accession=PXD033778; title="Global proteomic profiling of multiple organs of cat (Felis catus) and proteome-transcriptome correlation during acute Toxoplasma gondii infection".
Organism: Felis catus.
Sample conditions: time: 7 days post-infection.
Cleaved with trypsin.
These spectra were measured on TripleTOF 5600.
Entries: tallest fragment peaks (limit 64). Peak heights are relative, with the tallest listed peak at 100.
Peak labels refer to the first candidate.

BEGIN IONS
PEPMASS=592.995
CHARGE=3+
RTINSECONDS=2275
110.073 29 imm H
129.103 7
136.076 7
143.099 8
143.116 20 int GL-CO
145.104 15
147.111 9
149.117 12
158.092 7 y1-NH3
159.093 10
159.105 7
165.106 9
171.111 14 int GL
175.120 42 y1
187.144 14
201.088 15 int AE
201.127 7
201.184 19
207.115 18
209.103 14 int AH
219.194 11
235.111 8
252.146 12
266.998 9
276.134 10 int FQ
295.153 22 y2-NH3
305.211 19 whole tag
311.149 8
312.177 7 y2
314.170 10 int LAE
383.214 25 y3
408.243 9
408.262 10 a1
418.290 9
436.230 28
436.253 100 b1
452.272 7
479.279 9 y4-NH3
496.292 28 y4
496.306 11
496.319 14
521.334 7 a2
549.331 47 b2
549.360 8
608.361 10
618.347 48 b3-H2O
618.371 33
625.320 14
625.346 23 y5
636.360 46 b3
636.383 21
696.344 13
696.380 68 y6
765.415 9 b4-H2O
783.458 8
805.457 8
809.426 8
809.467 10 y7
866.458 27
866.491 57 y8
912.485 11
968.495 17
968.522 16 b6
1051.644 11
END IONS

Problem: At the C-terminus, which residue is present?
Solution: It is arginine (R).

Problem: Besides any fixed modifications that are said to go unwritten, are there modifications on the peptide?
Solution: Modified: yes (an iTRAQ 8-plex tag on the N-terminus).

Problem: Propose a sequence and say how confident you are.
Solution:
- (itraq8)-MLSFQGLAELAHR, 99%

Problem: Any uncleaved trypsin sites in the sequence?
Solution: No, none.

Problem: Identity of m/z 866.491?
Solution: m/z 866.491: y8, the last 8 residues (GLAELAHR), charge 1+.